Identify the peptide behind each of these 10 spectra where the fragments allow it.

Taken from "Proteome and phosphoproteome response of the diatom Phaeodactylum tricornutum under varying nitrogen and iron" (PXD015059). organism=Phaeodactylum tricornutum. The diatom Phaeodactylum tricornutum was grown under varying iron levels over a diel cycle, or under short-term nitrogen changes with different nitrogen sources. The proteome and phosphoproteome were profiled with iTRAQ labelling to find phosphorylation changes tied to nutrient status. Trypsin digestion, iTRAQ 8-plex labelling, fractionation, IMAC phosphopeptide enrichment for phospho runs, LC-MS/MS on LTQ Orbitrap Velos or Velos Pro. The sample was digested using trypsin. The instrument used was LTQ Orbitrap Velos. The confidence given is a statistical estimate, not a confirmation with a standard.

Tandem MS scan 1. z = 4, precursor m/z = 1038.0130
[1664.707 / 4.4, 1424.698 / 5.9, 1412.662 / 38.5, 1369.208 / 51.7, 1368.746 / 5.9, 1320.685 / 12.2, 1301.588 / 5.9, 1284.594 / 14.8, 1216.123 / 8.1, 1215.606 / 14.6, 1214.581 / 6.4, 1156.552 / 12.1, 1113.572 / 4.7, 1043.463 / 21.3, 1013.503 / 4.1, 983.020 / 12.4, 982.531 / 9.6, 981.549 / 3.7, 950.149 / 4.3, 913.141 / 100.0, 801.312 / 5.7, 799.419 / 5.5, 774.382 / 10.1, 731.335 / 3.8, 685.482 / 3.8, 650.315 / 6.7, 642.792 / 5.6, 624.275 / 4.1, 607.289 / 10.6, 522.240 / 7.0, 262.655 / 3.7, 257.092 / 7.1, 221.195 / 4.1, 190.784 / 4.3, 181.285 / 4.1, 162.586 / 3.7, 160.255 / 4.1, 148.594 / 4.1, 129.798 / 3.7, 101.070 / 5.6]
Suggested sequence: [iTRAQ8plex]-M[Oxidation]AFEDELGAQPPLGFFDPLGLVADGDQEK[iTRAQ8plex]FDR
Certainty: 90%
Mass error: -10.4 ppm
Residues the ladder does not order: M1-E6, G8-A9, P12-L13, G14-F15, F16-D17, P18-R32
Fragment annotation:
913.14 y22 3+
1369.21 y22 2+
1412.66 b10
1043.46 b6
1284.59 b9
1215.61 y19 2+
1320.69 y21 2+
1156.55 b7
982.53 y15 2+
101.07 immonium Q
1113.57 y17 2+

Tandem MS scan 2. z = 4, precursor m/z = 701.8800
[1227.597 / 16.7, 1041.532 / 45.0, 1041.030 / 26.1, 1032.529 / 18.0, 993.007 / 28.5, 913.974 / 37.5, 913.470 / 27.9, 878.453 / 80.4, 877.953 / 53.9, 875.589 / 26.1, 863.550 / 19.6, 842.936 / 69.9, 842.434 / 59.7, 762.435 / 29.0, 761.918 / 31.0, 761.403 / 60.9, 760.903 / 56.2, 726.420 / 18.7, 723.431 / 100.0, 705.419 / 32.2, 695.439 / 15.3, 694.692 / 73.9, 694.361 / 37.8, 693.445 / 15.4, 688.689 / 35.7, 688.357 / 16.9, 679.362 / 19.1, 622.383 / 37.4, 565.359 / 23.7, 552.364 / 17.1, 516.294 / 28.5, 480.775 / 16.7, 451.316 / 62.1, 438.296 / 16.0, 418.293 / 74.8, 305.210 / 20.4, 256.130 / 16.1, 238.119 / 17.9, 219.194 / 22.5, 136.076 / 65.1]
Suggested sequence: [iTRAQ8plex]-LFGTPGTAAYYQDNHGIEIK[iTRAQ8plex] selected as M+1
Certainty: 99%
Residues the ladder does not order: P5-T7, Q12-H15, G16-I17, E18-I19
Fragment annotation:
723.43 b4
878.45 y12 2+ 13C
418.29 b1
694.69 y16 3+ 13C
842.94 y11 2+ 13C
136.08 immonium Y
451.32 y1
761.40 y10 2+ 13C
842.43 y11 2+
760.90 y10 2+
877.95 y12 2+
1041.53 y16 2+ 13C
694.36 y16 3+
913.97 y13 2+ 13C
622.38 b3
705.42 b4-H2O
913.47 y13 2+
1041.03 y16 2+
565.36 b2
305.21 cleaved tag
863.55 y5
679.36 y9 2+
1032.53 y16-NH3 2+
238.12 int GTP-H2O
256.13 int GTP
693.45 y3
695.44 a4

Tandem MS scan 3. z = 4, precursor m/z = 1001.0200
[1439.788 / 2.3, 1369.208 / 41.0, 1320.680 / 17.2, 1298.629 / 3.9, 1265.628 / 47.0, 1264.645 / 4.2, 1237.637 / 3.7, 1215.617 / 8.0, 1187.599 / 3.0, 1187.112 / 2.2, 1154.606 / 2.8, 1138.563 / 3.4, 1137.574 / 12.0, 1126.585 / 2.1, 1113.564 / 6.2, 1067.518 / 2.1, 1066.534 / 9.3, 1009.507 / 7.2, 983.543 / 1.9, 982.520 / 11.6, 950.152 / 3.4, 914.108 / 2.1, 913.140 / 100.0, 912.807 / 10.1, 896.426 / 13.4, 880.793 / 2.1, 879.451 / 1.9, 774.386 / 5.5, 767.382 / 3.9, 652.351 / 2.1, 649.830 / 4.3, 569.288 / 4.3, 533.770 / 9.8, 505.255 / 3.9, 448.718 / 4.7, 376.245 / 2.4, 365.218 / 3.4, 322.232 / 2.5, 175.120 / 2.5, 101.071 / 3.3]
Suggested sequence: [iTRAQ8plex]-AFENELGAQPPLGFFDPLGLVADGDQEK[iTRAQ8plex]FDR
Certainty: 90%
Mass error: +1.0 ppm
Residues the ladder does not order: F2-E3, N4-Q9, P11-L12, F15-D16, P17-D23, G24-D30
Fragment annotation:
913.14 y22 3+
1369.21 y22 2+
1320.68 y21 2+
982.52 y15 2+
1215.62 y19 2+
1113.56 y17 2+
649.83 y8 2+
1264.65 b9
365.22 int PPLG
101.07 immonium Q
175.12 y1
376.25 b1
1187.11 y18 2+
880.79 y21 3+
652.35 b3

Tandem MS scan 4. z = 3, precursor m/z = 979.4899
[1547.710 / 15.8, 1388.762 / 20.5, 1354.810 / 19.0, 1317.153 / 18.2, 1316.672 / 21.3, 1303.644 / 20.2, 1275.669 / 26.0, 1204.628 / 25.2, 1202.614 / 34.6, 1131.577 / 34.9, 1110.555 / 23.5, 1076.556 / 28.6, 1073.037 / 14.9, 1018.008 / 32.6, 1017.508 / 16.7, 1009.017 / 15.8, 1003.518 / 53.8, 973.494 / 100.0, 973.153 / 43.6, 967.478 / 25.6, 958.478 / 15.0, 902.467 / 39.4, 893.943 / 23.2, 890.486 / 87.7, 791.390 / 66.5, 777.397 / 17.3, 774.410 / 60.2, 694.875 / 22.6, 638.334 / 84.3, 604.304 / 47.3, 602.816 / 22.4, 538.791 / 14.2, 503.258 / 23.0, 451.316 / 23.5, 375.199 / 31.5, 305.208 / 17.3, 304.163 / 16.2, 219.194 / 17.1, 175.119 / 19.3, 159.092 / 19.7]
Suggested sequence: [iTRAQ8plex]-TNADAIWQALDETAQTQGLTQAER selected as M+1
Certainty: 99%
Residues the ladder does not order: T1-A5, D11-E12, G18-L19
Fragment annotation:
973.49 prec-NH3 3+
890.49 b6
774.41 y7
1003.52 y9
604.30 y5
973.15 prec-H2O 3+
902.47 y8
1131.58 y10
1202.61 y11
375.20 y3
1076.56 b7
1275.67 b9
1204.63 b8
503.26 y4
1388.76 b10
1303.64 y12
159.09 immonium W
175.12 y1
777.40 b5
304.16 y2
1547.71 y14

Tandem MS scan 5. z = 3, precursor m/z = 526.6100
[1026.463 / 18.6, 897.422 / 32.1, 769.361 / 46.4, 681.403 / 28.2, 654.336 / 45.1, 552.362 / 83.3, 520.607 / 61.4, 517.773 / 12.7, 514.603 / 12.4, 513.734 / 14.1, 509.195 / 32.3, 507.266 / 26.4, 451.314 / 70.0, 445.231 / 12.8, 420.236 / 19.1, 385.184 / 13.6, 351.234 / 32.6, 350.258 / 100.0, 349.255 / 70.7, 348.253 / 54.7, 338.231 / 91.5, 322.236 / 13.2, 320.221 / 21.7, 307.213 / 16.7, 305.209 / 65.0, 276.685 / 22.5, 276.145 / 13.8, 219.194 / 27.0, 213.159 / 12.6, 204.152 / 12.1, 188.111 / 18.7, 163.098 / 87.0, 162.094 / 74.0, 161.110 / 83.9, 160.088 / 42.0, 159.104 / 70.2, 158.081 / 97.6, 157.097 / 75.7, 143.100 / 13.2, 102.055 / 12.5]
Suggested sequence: [iTRAQ8plex]-DSFDQETK[iTRAQ8plex]
Certainty: 99%
Mass error: -7.1 ppm
Residues the ladder does not order: none
Fragment annotation:
552.36 y2
451.31 y1
305.21 cleaved tag
520.61 prec-H2O 3+
769.36 b4
654.34 b3
897.42 b5
681.40 y3
507.27 b2
276.69 y2 2+
420.24 b1
1026.46 b6
102.06 immonium E

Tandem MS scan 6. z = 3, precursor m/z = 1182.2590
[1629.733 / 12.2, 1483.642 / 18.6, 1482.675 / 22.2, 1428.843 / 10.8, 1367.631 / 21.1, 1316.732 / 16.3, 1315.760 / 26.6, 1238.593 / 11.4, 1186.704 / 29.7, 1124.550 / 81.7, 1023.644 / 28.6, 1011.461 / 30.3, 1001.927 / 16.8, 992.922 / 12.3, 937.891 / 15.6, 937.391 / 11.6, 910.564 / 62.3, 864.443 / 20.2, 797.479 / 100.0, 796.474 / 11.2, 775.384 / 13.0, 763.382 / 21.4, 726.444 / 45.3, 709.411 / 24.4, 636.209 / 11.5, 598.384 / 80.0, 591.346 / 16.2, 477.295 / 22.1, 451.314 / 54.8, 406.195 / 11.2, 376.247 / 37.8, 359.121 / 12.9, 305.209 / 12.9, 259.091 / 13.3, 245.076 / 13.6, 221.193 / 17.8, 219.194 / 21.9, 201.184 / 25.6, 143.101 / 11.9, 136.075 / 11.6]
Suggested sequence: [iTRAQ8plex]-ATNGDTM[Oxidation]LGGEDFDEELLEYLLAQFK[iTRAQ8plex] selected as M+1
Certainty: 99%
Residues the ladder does not order: G4-D5, D14-L17
Fragment annotation:
797.48 y4
1124.55 b8
598.38 y2
910.56 y5
451.31 y1
726.44 y3
376.25 b1
1011.46 b7
1186.70 y7
1023.64 y6
1315.76 y8
709.41 y3-NH3
1482.68 b12
477.30 b2
763.38 b5
1367.63 b11
864.44 b6
591.35 b3
245.08 int ED
259.09 int EE
359.12 int GGED
305.21 cleaved tag
1629.73 b13
136.08 immonium Y
1238.59 b10
406.20 int LEY
1428.84 y9

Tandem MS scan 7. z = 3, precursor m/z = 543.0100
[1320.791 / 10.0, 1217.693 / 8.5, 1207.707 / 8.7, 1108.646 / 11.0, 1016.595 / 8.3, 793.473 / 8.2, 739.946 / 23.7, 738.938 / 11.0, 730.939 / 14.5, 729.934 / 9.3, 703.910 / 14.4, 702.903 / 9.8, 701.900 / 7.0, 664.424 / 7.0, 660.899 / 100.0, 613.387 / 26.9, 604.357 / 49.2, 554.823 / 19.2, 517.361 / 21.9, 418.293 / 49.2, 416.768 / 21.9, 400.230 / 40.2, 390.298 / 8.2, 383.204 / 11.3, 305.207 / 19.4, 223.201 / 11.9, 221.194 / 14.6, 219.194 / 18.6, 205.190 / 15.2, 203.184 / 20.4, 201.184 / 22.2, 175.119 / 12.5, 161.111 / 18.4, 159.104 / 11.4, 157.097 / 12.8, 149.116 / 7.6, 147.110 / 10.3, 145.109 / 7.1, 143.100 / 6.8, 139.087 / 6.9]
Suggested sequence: [iTRAQ8plex]-IVFEK[iTRAQ8plex]PAGR selected as M+2
Certainty: 99%
Residues the ladder does not order: P6-G8
Fragment annotation:
418.29 b1
604.36 y8 2+
400.23 y4
613.39 b5 2+
517.36 b2
416.77 y5 2+
554.82 y7 2+
175.12 y1
383.20 y4-NH3
1108.65 y7
1207.71 y8
390.30 a1
793.47 b4
664.42 b3

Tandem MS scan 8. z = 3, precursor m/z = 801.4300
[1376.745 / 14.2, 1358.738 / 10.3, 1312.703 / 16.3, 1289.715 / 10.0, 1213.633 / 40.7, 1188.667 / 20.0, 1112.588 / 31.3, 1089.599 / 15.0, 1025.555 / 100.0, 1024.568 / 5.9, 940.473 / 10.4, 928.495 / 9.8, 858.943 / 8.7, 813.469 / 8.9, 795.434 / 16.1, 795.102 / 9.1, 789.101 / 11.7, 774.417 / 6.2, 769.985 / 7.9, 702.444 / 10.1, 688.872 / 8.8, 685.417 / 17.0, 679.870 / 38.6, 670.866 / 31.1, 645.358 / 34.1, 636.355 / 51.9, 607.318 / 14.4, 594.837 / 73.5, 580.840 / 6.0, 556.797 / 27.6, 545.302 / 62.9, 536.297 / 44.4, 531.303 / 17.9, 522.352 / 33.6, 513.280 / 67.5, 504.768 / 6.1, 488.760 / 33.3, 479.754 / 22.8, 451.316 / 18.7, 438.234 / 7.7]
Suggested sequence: [iTRAQ8plex]-NHAFTTIVTSPDQYAK[iTRAQ8plex] selected as M+1
Certainty: 99%
Residues the ladder does not order: N1-F4
Fragment annotation:
1025.56 y6
594.84 b8 2+
513.28 y6 2+
545.30 b7 2+
636.36 b9-H2O 2+
536.30 b7-H2O 2+
1213.63 y8
679.87 b10-H2O 2+
645.36 b9 2+
522.35 y2
488.76 b6 2+
1112.59 y7
556.80 y7 2+
479.75 b6-H2O 2+
1188.67 b8
451.32 y1
685.42 y3
1312.70 y9
795.43 prec-NH3 3+
1089.60 b7
607.32 y8 2+
1376.75 b10
940.47 b14 2+
1358.74 b10-H2O
1289.72 b9
928.50 y5
795.10 prec-H2O 3+
813.47 y4
688.87 b10 2+
858.94 b13 2+
438.23 b5 2+
774.42 b4
504.77 y6-NH3 2+

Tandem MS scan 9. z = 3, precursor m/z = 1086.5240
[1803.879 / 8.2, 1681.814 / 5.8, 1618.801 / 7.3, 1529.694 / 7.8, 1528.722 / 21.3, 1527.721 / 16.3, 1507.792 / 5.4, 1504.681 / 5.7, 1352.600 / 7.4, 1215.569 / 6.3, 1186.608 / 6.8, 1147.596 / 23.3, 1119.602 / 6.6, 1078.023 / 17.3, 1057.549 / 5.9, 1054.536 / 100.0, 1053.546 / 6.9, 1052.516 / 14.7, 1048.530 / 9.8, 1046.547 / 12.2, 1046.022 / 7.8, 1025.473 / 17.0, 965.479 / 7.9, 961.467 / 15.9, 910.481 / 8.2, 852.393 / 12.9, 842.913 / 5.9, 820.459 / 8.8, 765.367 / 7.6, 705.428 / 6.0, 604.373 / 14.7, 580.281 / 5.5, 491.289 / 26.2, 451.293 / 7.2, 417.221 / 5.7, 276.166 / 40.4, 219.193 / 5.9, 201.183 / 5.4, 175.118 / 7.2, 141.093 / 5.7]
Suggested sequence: [iTRAQ8plex]-NTFGSVFENENGQPSQYSLSGQYGGQR selected as M+2
Certainty: 55%
Also possible: [iTRAQ8plex]-NTFGSVFENEN[Deamidated]GQPSQYSLSGQYGGQR selected as M+1, probability 30%
The extra dalton could be deamidation or an isotope peak.
Fragment annotation for the leading candidate:
1528.72 y14 13C
1527.72 y14
1052.52 y10
852.39 y8
910.48 b6
965.48 y9
765.37 y7
175.12 y1
1186.61 b8
1215.57 y11
1057.55 b7
417.22 y4
580.28 y5

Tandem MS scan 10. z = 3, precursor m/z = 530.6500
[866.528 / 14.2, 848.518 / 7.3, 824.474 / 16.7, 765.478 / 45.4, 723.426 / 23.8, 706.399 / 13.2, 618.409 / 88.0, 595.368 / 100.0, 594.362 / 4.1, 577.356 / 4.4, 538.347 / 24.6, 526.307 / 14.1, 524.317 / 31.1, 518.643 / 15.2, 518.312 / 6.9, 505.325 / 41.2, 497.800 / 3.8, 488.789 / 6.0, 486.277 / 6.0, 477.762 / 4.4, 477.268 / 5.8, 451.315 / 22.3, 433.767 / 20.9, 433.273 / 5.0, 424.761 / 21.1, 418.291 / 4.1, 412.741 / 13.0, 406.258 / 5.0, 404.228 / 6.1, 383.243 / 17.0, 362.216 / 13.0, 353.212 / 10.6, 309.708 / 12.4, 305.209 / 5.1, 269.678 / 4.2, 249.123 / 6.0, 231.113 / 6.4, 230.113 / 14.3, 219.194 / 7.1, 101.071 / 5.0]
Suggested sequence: [iTRAQ8plex]-TVIFTQGSK[iTRAQ8plex] selected as M+1
Certainty: 99%
Residues the ladder does not order: none
Fragment annotation:
595.37 y3
618.41 b3
765.48 b4
505.33 b2
524.32 prec-H2O 3+
538.35 y2
723.43 y4
451.32 y1
824.47 y5
230.11 int TQ
866.53 b5
706.40 y4-NH3
362.22 y4 2+
412.74 y5 2+
353.21 y4-H2O 2+
848.52 b5-H2O
231.11 int FT-H2O
404.23 y5-NH3 2+
249.12 int FT
486.28 y6 2+
477.27 y6-H2O 2+
305.21 cleaved tag
406.26 b1
101.07 immonium Q
477.76 y6-NH3 2+
577.36 y3-H2O
269.68 y2 2+